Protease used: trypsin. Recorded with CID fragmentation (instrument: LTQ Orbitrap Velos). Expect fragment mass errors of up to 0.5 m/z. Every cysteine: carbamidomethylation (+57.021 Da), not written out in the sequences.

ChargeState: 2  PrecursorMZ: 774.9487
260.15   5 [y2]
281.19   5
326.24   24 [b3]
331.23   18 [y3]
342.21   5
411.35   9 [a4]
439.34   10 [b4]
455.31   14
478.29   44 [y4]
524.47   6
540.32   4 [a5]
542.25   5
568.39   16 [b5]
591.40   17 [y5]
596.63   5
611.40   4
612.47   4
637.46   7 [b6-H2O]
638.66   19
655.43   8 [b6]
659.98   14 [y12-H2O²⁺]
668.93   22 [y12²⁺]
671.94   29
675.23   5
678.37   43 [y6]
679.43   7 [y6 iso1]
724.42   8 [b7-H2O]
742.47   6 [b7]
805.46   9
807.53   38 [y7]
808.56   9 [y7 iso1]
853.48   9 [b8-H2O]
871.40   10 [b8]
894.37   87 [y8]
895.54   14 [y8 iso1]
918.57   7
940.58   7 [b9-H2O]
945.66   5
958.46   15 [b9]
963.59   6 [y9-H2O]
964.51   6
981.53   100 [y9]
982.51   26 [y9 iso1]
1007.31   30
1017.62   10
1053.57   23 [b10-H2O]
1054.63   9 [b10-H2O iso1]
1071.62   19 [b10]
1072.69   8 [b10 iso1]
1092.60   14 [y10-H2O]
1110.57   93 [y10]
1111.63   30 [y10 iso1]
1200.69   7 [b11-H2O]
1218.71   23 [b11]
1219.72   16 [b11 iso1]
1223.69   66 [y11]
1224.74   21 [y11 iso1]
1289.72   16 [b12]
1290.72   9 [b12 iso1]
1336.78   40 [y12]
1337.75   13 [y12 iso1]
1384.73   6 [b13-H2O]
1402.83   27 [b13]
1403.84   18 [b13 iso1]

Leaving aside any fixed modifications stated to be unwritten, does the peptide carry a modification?
Nope.

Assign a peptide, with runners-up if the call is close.
VIIIESSESLFALK (0.99)

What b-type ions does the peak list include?
b3, b4, b5, b6, b7, b8, b9, b10, b11, b12 and b13.